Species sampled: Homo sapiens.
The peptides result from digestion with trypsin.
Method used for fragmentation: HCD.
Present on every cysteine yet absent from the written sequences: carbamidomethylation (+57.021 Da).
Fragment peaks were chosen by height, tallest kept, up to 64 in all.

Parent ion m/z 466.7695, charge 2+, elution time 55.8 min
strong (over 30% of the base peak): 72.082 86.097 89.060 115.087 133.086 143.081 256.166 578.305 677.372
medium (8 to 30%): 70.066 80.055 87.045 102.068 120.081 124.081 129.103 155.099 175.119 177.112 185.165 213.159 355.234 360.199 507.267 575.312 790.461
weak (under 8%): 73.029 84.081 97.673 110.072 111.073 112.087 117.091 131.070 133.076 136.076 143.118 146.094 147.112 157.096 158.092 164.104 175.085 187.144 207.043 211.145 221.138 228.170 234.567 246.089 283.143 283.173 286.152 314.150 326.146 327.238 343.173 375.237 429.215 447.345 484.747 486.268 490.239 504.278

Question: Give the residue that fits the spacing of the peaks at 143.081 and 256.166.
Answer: The gap comes to 113.085. The residue that fits is leucine or isoleucine (L/I), residue mass 113.084.

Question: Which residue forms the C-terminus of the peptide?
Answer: Arginine, i.e. R.

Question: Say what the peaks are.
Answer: y1 +R at 175.119 | y3 +GQ at 360.199 | y4 +F at 507.267 | y5 +A at 578.305 | y6 +V at 677.372 | y7 +L at 790.461 | b1 +(carb)-V at 143.081 | b2 +L at 256.166 | b3 +V at 355.234 | y1-NH3 at 158.092 | y2-NH3 at 286.152 | y3-NH3 at 343.173 | y4-NH3 at 490.239 | a1 at 115.087 | a2 at 228.170 | a3 at 327.238 | int. LV-CO at 185.165 | int. LV at 213.159 | imm(V) at 72.082 | imm(L/I) at 86.097 | imm(R-NH3) at 112.087 | imm(F) at 120.081

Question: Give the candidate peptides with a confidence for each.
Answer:
1. (carb)-VLVAFGQR: 99%